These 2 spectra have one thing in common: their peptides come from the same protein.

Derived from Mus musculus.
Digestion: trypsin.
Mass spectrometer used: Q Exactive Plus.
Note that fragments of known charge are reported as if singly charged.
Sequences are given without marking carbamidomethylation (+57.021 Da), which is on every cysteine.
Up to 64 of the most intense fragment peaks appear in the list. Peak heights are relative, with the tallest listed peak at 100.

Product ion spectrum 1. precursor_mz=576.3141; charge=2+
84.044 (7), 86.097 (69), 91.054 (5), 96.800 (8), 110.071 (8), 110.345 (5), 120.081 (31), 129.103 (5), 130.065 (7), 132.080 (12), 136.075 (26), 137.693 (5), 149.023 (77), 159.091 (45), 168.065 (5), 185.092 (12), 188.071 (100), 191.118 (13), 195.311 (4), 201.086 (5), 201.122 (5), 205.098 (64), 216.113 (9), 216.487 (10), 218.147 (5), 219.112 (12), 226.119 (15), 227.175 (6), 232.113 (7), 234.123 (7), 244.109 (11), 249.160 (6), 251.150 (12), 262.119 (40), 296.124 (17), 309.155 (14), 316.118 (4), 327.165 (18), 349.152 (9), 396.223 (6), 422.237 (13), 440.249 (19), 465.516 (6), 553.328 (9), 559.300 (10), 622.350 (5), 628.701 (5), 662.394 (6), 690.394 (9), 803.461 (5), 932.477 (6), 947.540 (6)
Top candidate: IHPQTIISGW (0.99)
What each peak is: 84.044 imm. Q-NH3, 86.097 imm. L/I, 110.071 imm. H, 159.091 imm. W, 205.098 y1, 244.109 y2-H2O, 251.150 b2, 262.119 y2, 309.155 internal PQT-H2O, 327.165 internal PQT, 349.152 y3, 440.249 internal PQTI, 559.300 b5-H2O, 690.394 b6, 947.540 b9

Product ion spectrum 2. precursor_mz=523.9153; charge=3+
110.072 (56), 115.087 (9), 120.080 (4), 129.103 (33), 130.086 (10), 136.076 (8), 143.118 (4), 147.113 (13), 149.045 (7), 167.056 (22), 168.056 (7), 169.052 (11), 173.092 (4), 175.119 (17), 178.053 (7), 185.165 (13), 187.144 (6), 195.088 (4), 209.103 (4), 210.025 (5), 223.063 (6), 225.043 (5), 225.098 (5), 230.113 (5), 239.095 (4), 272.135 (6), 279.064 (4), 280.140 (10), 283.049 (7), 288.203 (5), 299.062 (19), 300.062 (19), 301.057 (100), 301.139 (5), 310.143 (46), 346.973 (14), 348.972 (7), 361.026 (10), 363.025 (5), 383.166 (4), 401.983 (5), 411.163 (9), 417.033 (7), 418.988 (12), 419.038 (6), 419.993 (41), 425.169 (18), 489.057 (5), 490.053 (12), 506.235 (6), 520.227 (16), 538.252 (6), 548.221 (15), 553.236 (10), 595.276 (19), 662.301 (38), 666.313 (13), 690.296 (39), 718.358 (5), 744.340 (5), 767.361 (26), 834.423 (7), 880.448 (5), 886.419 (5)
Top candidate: AAHSEGHITAGLDM(+31.99)K (0.90)
What each peak is: 110.072 imm. H, 115.087 a2, 129.103 y1-H2O, 130.086 y1-NH3, 147.113 y1, 230.113 internal TAG, 280.140 b3, 310.143 y2, 411.163 internal HSEG, 425.169 y3, 538.252 y4, 553.236 b6, 595.276 y5, 662.301 a7, 666.313 y6, 690.296 b7, 767.361 y7, 880.448 y8, 886.419 b9-H2O

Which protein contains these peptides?
T-complex protein 1 subunit beta (Cct2, P80314).

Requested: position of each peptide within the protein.
IHPQTIISGW (121-130), AAHSEGHITAGLDMK (467-481).

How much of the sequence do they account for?
The peptides cover 25 of the 535 residues, i.e. 5%.